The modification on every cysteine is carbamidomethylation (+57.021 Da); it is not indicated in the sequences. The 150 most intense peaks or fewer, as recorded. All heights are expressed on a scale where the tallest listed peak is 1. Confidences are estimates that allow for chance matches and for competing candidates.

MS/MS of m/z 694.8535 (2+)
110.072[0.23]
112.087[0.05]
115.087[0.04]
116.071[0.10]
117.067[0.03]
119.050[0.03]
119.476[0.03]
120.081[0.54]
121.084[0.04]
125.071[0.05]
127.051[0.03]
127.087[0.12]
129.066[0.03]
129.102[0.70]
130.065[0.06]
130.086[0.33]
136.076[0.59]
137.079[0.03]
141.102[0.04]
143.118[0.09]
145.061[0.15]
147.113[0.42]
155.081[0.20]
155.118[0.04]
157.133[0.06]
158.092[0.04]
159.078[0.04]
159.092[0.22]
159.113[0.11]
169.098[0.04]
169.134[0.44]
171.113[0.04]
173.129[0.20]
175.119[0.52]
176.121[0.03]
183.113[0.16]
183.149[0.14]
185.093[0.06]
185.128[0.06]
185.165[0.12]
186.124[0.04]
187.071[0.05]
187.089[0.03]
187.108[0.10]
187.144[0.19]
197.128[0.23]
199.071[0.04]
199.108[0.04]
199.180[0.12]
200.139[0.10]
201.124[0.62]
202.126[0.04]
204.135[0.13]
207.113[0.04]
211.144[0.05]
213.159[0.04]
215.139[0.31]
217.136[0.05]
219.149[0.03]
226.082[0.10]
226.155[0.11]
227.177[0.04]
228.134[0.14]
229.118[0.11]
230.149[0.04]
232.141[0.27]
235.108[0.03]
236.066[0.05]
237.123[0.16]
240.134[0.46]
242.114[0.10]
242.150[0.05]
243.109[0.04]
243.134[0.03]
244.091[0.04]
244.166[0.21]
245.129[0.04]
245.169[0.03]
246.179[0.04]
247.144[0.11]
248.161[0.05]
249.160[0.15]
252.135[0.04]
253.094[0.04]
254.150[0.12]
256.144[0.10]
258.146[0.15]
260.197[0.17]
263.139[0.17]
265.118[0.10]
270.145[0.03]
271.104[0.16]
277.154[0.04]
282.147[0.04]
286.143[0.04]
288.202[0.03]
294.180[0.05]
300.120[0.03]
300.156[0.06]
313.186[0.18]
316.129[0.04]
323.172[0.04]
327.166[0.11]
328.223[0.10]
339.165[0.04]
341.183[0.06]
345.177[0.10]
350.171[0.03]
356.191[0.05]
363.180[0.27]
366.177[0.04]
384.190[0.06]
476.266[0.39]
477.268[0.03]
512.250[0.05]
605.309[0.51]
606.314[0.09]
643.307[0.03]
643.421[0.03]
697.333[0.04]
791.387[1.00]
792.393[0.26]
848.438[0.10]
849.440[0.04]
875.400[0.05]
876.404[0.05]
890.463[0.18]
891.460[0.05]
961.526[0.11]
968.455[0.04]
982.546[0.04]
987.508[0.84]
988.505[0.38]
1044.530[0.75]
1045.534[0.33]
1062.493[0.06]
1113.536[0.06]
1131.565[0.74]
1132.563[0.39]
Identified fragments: 175.119 y1 +R | 232.141 y2 +G | 363.180 y3 +M | 476.266 y4 +I | 605.309 y5 +E | 791.387 y6 +W | 890.463 y7 +V | 987.508 y8 +P | 1044.530 y9 +G | 1131.565 y10 +S | 145.061 b2 +GS | 258.146 b3 +L | 345.177 b4 +S | 158.092 y1-17 | 127.051 b2-18 | 240.134 b3-18 | 327.166 b4-18 | 384.190 b5-18 | 117.067 a2 | 230.149 a3 | 242.114 SGP internal | 254.150 GPV internal | 341.183 SGPV internal | 512.250 PVWE internal | 112.087 R-17 immonium | 159.092 W immonium | 176.121 y1 M+1 | 477.268 y4 M+1 | 606.314 y5 M+1 | 792.393 y6 M+1 | 891.460 y7 M+1 | 988.505 y8 M+1 | 1045.534 y9 M+1 | 1132.563 y10 M+1
Best match: GSLSGPVWEIMGR (99%)
Modified residues: none
Bonds covered: 11 of 12
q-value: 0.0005
Neutral mass: 1387.692 Da
Residues the ladder does not order: G1-S2

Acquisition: The enzyme used for digestion was trypsin. Spectra were acquired on Q Exactive.